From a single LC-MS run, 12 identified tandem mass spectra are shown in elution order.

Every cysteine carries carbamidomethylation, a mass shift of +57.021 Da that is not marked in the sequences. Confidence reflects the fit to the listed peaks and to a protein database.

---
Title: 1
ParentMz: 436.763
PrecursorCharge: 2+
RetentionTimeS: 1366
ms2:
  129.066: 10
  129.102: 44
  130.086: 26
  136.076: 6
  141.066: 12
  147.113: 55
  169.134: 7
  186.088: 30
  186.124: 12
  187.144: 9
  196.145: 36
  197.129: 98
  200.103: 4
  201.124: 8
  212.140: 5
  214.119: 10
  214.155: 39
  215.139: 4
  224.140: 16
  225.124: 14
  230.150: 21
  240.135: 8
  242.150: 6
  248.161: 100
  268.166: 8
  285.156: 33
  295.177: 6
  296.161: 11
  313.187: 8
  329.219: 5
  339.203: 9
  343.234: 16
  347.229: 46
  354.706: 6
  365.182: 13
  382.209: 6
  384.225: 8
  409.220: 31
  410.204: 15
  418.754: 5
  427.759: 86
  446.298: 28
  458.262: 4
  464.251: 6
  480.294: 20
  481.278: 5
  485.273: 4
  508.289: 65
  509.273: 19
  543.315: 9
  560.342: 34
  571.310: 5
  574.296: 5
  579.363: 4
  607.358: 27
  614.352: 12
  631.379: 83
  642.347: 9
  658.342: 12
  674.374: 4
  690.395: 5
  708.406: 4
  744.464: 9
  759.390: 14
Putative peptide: QLANVVTK 0.99
Source protein: Threonine ammonia-lyase (tdcB, A0AA86ANU8)
Observed mass: 871.511 Da
Peak annotations:
248.161 y2
427.759 p-H2O^2+
631.379 y6
508.289 b5-H2O
147.113 y1
347.229 y3
129.102 y1-H2O
214.155 a2
560.342 y5
285.156 internal-ANV
409.220 b4-H2O
186.088 internal-AN
446.298 y4
607.358 b6-H2O
130.086 y1-NH3
230.150 y2-H2O
509.273 b5-NH3
224.140 b2-H2O
410.204 b4-NH3
225.124 b2-NH3
186.124 internal-NV-CO
614.352 y6-NH3
296.161 b3-NH3
214.119 internal-NV
744.464 y7
543.315 y5-NH3
384.225 internal-ANVV
313.187 b3
201.124 internal-VT
242.150 b2
295.177 b3-H2O
329.219 y3-H2O
708.406 b7-H2O
215.139 y4-NH3^2+
Probable second peptide in the scan: ITAEDPVK (2+), giving y3 343.234, y4 458.262, y6 658.342, y7 759.390

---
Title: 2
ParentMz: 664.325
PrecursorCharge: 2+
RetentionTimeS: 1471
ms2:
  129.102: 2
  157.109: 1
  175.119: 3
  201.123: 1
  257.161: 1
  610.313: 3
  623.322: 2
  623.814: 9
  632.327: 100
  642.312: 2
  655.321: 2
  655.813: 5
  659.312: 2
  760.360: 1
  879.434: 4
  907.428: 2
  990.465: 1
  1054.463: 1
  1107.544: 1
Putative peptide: RGTGTGETFM(ox)VR 0.90
Source protein: Large ribosomal subunit protein bL19 (rplS, A0AA86AN51)
Observed mass: 1326.635 Da
Peak annotations:
632.327 p-CH4SO^2+
655.813 p-NH3^2+
879.434 a9
175.119 y1
655.321 p-H2O^2+
659.312 b7
907.428 b9
1107.544 y11-CH4SO
760.360 b8
157.109 y1-H2O
1054.463 b10
990.465 b10-CH4SO
257.161 y2-NH3

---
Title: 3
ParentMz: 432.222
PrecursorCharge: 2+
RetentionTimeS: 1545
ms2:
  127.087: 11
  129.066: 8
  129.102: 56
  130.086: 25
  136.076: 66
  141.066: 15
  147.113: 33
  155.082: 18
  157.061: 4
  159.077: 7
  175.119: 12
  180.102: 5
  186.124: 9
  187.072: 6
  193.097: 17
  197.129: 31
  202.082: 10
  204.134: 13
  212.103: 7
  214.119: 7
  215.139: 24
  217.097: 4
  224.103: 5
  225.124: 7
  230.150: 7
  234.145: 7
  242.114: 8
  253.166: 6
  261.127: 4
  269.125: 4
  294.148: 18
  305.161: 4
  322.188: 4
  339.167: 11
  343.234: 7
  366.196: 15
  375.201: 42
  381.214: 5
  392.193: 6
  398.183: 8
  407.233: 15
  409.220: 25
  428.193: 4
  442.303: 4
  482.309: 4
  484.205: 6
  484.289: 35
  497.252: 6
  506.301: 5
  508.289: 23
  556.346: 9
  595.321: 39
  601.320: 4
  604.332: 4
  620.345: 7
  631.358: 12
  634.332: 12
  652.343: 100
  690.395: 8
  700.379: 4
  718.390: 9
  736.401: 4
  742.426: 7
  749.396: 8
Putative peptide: GGPGSVSFR 0.99
Source protein: GTPase Obg (obg, A0AA86AJM4)
Observed mass: 862.429 Da
Peak annotations:
652.343 y6
375.201 y7^2+
595.321 y5
409.220 y3
508.289 y4
366.196 y7-H2O^2+
634.332 y6-H2O
175.119 y1
749.396 y7
242.114 internal-PGS
212.103 b3
392.193 y3-NH3
224.103 internal-PGS-H2O
305.161 y2-NH3
322.188 y2
269.125 b4
Probable second peptide in the scan: LRVDFSK (2+), giving y1 147.113, y2 234.145, y3 381.214, b4 484.289, b5 631.358, b6 718.390

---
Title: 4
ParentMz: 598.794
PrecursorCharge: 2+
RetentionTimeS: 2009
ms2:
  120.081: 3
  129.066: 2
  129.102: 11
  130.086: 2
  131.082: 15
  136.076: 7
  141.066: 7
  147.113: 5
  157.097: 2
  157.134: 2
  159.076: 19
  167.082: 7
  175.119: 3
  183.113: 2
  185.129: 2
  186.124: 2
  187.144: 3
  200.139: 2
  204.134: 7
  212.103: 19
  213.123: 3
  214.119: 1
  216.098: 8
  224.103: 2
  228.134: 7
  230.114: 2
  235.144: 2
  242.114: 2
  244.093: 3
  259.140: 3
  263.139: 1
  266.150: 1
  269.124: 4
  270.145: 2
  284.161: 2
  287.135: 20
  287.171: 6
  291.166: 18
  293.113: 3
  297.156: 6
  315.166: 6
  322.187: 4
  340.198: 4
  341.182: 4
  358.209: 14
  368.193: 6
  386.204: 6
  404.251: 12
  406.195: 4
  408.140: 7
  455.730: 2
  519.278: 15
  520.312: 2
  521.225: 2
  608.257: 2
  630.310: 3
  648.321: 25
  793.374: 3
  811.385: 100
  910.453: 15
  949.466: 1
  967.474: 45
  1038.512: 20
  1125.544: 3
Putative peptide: ASAGVYEDLSGK 0.99
Source protein: Molybdopterin adenylyltransferase (SMUL_1916, A0AA86AM32)
Observed mass: 1195.573 Da
Peak annotations:
811.385 y7
967.474 y9
648.321 y6
287.135 b4
1038.512 y10
212.103 b3-H2O
159.076 b2
291.166 y3
131.082 a2
910.453 y8
519.278 y5
358.209 a5
404.251 y4
129.102 y1-H2O
216.098 internal-SAG
228.134 internal-AGV
141.066 b2-H2O
408.140 internal-YED
204.134 y2
136.076 immonium Y
315.166 internal-SAGV
386.204 b5
368.193 b5-H2O
147.113 y1
269.124 b4-H2O
406.195 y7^2+
1125.544 y11
259.140 a4
630.310 y6-H2O
793.374 y7-H2O
293.113 internal-YE
157.097 internal-GV
130.086 y1-NH3
521.225 internal-YEDL
186.124 y2-H2O
455.730 y8^2+
129.066 internal-AG
235.144 internal-VY-CO
230.114 b3
263.139 internal-VY
949.466 y9-H2O

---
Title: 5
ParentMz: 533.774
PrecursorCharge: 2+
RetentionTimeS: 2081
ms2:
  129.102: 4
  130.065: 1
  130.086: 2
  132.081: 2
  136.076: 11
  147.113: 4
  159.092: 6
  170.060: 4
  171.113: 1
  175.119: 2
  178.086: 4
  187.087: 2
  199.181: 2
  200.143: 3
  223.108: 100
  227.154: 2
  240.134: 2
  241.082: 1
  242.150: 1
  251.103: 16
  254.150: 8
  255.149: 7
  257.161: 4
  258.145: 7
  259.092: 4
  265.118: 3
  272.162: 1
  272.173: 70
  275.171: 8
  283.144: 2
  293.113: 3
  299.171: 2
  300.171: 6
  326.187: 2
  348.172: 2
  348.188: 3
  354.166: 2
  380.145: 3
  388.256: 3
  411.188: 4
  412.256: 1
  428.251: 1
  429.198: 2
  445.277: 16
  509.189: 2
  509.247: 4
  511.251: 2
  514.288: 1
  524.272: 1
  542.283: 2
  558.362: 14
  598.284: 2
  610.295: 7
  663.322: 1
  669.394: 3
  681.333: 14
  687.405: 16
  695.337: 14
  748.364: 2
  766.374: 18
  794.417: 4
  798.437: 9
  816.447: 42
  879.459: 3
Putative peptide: SYEELGLQK 0.99
Source protein: Acetyltransferase (SMUL_2326, A0AA86ANL0)
Observed mass: 1065.533 Da
Peak annotations:
223.108 a2
816.447 y7
251.103 b2
687.405 y6
445.277 y4
558.362 y5
136.076 immonium Y
798.437 y7-H2O
275.171 y2
258.145 y2-NH3
257.161 y2-H2O
147.113 y1
259.092 internal-EE
129.102 y1-H2O
669.394 y6-H2O
380.145 b3
388.256 y3
293.113 internal-YE
265.118 internal-YE-CO
429.198 internal-EELG
130.086 y1-NH3
299.171 internal-GLQ
509.189 b4
241.082 internal-EE-H2O
412.256 internal-LGLQ
242.150 internal-LQ
428.251 y4-NH3
171.113 internal-LG
Probable second peptide in the scan: WIAPSYNSK (2+), giving b2 300.171, y3 348.188, y4 511.251, y5 598.284, y6 695.337, y7 766.374, y8 879.459

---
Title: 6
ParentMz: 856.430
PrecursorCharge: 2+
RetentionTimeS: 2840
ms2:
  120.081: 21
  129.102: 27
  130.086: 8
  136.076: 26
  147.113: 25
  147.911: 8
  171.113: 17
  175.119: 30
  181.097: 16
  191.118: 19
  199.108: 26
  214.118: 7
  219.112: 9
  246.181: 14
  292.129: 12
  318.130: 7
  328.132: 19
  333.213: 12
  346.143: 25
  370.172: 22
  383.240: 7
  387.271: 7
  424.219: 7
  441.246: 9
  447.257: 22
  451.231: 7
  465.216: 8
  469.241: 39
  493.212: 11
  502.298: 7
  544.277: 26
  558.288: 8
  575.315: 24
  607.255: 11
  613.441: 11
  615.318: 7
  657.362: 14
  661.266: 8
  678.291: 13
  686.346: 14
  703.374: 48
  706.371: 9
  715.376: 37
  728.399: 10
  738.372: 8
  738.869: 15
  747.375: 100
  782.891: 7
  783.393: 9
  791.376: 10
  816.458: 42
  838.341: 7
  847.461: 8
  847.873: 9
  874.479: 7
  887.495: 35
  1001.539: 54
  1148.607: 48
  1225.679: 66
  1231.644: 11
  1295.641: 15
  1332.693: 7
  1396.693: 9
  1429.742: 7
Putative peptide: FAPTM(ox)FNAIQQNSVK 0.99
Source protein: Threonine synthase (thrC, A0AA86DYG7)
Observed mass: 1710.845 Da
Peak annotations:
747.375 y13^2+
1001.539 y9
703.374 y6
1148.607 y10
816.458 y7
715.376 y13-CH4SO^2+
887.495 y8
129.102 y1-H2O
199.108 internal-PT
346.143 internal-PTM(ox)
147.113 y1
575.315 y5
447.257 y4
120.081 immonium F
328.132 internal-PTM(ox)-H2O
191.118 a2
171.113 internal-PT-CO
181.097 internal-PT-H2O
1295.641 y11
738.869 y13-NH3^2+
246.181 y2
686.346 y6-NH3
678.291 internal-PTM(ox)FNA
333.213 y3
493.212 internal-PTM(ox)F
607.255 internal-PTM(ox)FN
1231.644 y11-CH4SO
1396.693 y12
783.393 y14^2+ M+1
441.246 internal-AIQQ
219.112 b2
130.086 y1-NH3
738.372 y13-H2O^2+
558.288 y5-NH3
1332.693 y12-CH4SO
1429.742 y13-CH4SO
782.891 y14^2+

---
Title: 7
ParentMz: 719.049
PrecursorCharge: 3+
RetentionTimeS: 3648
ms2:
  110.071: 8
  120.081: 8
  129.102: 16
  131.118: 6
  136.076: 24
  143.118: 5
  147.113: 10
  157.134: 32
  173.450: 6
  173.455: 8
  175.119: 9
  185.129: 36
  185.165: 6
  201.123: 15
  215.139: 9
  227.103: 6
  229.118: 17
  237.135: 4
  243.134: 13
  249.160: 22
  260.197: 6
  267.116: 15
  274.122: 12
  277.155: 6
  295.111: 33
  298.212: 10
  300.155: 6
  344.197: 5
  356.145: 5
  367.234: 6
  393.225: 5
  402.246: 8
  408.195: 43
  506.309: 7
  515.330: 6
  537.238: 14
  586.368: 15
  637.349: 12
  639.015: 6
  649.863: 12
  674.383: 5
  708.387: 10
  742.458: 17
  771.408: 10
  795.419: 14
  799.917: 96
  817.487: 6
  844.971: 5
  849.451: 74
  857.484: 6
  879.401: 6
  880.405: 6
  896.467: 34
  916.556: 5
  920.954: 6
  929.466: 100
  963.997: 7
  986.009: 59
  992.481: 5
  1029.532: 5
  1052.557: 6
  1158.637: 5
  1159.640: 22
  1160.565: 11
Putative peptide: ALLCVGNELRGDDGVAIAVGR 0.99
Source protein: Hydrogenase 4 maturation protease (hyfK, A0AA86DYU5)
Observed mass: 2154.125 Da
Peak annotations:
929.466 y18^2+
799.917 y16^2+
849.451 y17^2+
986.009 y19^2+
185.129 b2
157.134 a2
742.458 y8
586.368 y6
243.134 internal-EL
649.863 y13^2+
274.122 internal-LC
771.408 y15^2+
298.212 b3
175.119 y1
215.139 internal-EL-CO
402.246 y4
515.330 y5
857.484 y9
920.954 y18-NH3^2+
1029.532 y11
Probable second peptide in the scan: VEAPLHVNDQGVTSAMLFAR (3+), giving b2 229.118, b3 300.155, y3 393.225, y4 506.309, y5 637.349, y6 708.387, y7 795.419, y8 896.467, y10 1052.557, b11 1160.565

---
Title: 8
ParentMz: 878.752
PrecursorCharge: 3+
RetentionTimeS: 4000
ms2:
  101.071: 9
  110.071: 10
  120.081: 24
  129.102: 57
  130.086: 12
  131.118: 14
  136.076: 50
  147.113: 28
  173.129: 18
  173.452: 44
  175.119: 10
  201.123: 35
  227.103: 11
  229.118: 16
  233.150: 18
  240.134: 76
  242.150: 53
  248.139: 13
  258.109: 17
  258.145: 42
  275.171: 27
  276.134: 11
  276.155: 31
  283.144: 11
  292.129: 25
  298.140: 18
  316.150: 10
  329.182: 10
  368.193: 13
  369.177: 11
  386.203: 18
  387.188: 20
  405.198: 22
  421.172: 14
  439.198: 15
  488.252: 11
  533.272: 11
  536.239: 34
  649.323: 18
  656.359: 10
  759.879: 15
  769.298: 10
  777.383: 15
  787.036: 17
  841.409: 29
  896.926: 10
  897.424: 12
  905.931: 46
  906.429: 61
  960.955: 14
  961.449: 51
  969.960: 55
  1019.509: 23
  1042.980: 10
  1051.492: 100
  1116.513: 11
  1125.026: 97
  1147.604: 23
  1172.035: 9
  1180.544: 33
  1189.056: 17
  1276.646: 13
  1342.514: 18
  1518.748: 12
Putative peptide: GSLQFYQEYNQEKIEQLMEEK 0.99
Source protein: Uncharacterized protein (SMUL_0669, A0AA86ALX0)
Observed mass: 2633.234 Da
Peak annotations:
1051.492 y16^2+
1125.026 y17^2+
240.134 b3-H2O
906.429 y7
129.102 y1-H2O
969.960 y15^2+
242.150 internal-LQ
961.449 y15-NH3^2+
136.076 immonium Y
905.931 y14^2+
258.145 b3
201.123 internal-SL
536.239 y4
1180.544 y18-NH3^2+
276.155 y2
841.409 y13^2+
147.113 y1
292.129 internal-YQ
120.081 immonium F
1147.604 y9
1019.509 y8
405.198 y3
387.188 y3-H2O
173.129 internal-SL-CO
386.203 b4
649.323 y5
258.109 internal-QE
1189.056 y18^2+
777.383 y6
759.879 y12^2+
439.198 internal-QFY
960.955 y15-H2O^2+
421.172 internal-YQE
1276.646 y10
248.139 internal-QF-CO
368.193 b4-H2O
897.424 y14-NH3^2+
1518.748 y12
130.086 y1-NH3
533.272 b5
276.134 internal-QF
369.177 b4-NH3
1042.980 y16-NH3^2+
329.182 internal-SLQ
896.926 y14-H2O^2+
101.071 immonium Q

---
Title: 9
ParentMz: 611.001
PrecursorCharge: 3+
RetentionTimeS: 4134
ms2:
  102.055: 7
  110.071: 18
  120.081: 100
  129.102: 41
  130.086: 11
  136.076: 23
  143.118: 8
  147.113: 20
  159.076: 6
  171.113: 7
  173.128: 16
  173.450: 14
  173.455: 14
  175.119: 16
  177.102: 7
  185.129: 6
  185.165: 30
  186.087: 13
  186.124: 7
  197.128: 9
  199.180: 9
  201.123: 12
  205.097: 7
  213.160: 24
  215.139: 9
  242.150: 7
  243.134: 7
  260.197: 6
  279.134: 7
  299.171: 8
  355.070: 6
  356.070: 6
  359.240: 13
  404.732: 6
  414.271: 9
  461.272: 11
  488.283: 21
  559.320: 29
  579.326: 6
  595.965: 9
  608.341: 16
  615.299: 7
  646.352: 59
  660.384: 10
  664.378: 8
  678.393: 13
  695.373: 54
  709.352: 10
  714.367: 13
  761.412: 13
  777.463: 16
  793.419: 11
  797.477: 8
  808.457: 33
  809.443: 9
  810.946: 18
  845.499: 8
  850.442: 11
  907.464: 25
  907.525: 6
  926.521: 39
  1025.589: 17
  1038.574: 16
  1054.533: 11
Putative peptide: IGAIHSVVFGGFSAEALR 0.99
Source protein: Acetyl-coenzyme A synthetase (acsA, A0AA86AMX9)
Observed mass: 1829.981 Da
Peak annotations:
120.081 immonium F
646.352 y6
559.320 y5
907.464 y9
488.283 y4
110.071 immonium H
175.119 y1
777.463 b8
1038.574 b11
359.240 y3
678.393 b7
793.419 y7
1054.533 y10
850.442 y8
660.384 b7-H2O
143.118 a2
171.113 b2
102.055 immonium E
242.150 b3
579.326 b6

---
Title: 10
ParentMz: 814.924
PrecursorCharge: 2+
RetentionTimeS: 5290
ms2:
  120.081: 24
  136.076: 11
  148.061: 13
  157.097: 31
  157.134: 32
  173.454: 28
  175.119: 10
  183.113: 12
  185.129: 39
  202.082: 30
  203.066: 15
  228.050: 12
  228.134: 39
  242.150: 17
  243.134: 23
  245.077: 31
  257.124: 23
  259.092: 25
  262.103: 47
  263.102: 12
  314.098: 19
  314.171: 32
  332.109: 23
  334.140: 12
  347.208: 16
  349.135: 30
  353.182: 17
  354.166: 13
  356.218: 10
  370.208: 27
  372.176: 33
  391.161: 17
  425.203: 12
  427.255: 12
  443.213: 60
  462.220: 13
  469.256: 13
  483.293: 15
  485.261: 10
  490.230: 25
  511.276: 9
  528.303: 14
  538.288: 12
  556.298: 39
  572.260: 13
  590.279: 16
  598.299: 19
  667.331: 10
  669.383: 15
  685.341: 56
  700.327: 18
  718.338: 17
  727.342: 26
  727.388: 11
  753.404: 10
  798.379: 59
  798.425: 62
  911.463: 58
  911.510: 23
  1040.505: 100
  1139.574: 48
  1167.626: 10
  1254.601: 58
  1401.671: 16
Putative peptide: ALEEIELLQQLSNE 0.99
Source protein: Cell shape-determining protein MreB (mreB1, A0AA86DYD0)
Observed mass: 1627.833 Da
Peak annotations:
798.425 b7
443.213 b4
685.341 b6
262.103 y2
556.298 b5
185.129 b2
372.176 internal-LEE
157.134 a2
314.171 b3
245.077 y2-NH3
349.135 y3
370.208 internal-LQQ
911.510 b8
332.109 y3-NH3
700.327 y6-H2O
718.338 y6
590.279 y5
483.293 internal-LLQQ
528.303 a5
148.061 y1
462.220 y4
354.166 internal-LEE-H2O
538.288 b5-H2O
425.203 b4-H2O
485.261 internal-LEEI
1167.626 b10
667.331 b6-H2O
356.218 internal-IEL
Probable second peptide in the scan: VGAFDVELAEEFFR (2+), giving b2 157.097, y1 175.119, b3 228.134, y3 469.256, b5 490.230, y4 598.299, y5 727.342, y6 798.379, y7 911.463, y8 1040.505, y9 1139.574, y10 1254.601, y11 1401.671

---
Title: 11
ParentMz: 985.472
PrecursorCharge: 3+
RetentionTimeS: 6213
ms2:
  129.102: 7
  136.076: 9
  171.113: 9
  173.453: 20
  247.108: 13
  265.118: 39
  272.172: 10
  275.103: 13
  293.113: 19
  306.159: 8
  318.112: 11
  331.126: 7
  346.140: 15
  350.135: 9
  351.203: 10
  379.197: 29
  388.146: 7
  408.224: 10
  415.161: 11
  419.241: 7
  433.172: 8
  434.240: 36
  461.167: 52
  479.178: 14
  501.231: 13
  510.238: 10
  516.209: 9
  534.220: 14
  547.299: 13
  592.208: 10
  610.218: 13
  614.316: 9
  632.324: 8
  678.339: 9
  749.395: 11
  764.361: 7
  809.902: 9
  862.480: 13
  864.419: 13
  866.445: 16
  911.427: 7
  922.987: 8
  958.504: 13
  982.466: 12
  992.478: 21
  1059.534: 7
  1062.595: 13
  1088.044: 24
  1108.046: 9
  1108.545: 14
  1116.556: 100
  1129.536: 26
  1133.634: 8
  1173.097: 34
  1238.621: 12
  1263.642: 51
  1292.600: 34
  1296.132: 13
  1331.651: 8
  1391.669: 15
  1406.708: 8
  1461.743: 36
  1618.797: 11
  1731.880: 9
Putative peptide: EYADMLGGSDAIINLVYHQWMGAFPR 0.99
Source protein: Methylaspartate mutase, E chain (glmE, A0AA86ALW8)
Observed mass: 2953.394 Da
Peak annotations:
1116.556 y20^2+
461.167 b4-H2O
265.118 a2
1173.097 y21^2+
1292.600 y10
1129.536 y9
1088.044 y19^2+
992.478 y8
293.113 b2
866.445 y14^2+
1391.669 y11
346.140 b3-H2O
479.178 b4
1108.545 y20-NH3^2+ M+1
547.299 y5
1296.132 y23^2+
864.419 y7
610.218 b5
275.103 b2-H2O
958.504 y16^2+
1238.621 y22^2+
318.112 internal-ADM
1618.797 y13
272.172 y2
592.208 b5-H2O
136.076 immonium Y
350.135 internal-YAD
809.902 y13^2+
171.113 internal-LG
1108.046 y20-NH3^2+
678.339 y6
1731.880 y14
922.987 y15^2+
1331.651 y24^2+
1059.534 y18^2+
419.241 y3
Probable second peptide in the scan: NSEATPLHVTWGLITNSASILNQVFNK (3+), giving b3 331.126, y3 408.224, y6 749.395, y7 862.480, y9 1062.595, y10 1133.634, b13 1406.708

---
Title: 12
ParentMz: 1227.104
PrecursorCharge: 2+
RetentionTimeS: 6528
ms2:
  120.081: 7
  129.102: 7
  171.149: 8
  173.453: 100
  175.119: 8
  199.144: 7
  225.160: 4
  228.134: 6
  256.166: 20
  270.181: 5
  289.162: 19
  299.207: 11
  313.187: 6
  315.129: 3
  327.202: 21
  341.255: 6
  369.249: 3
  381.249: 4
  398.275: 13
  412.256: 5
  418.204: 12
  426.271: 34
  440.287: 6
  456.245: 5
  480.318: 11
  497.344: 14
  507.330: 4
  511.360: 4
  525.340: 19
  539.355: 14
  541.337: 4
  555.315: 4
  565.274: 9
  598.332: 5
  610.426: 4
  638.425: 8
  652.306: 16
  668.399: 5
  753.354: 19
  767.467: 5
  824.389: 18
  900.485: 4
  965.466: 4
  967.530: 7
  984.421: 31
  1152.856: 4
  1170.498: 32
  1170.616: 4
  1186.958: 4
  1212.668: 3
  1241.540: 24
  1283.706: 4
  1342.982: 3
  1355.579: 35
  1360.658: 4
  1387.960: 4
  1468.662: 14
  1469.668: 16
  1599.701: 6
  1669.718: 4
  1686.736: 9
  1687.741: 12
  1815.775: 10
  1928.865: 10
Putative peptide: VVGLGVIESMLNAWCATSFEGGR 0.99
Source protein: Ribose 5-phosphate isomerase B (rpiB, A0AA86AKQ8)
Observed mass: 2452.193 Da
Peak annotations:
1355.579 y12
426.271 b5
1170.498 y10
984.421 y9
1241.540 y11
327.202 internal-VGLG
256.166 b3
753.354 y7
525.340 b6
289.162 y3
824.389 y8
652.306 y6
1469.668 y13 M+1
1468.662 y13
497.344 a6
398.275 a5
418.204 y4
1687.741 y15 M+1
1815.775 y16
1928.865 y17
565.274 y5
1686.736 y15
171.149 a2
638.425 b7
175.119 y1
120.081 immonium F
199.144 b2
967.530 b10-H2O
1599.701 y14
341.255 a4
228.134 internal-LN
270.181 internal-VGL
767.467 b8
507.330 b6-H2O
1669.718 y15-NH3
1283.706 b13
610.426 a7
369.249 b4
1212.668 b12

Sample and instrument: Species in the dataset: Sulfurospirillum multivorans and Sulfurospirillum cavolei NBRC 109482. Cells lysed by bead mill; crude extract run briefly into SDS gel, band excised, reduced, alkylated, trypsin digested, ZipTip desalted; nano-LC C18 90 min gradient, Orbitrap Fusion DDA with HCD. The sample: material: cells; extract: crude extract, short SDS gel cleanup. The digestion used trypsin. Instrument: Orbitrap Fusion; fragmentation: HCD.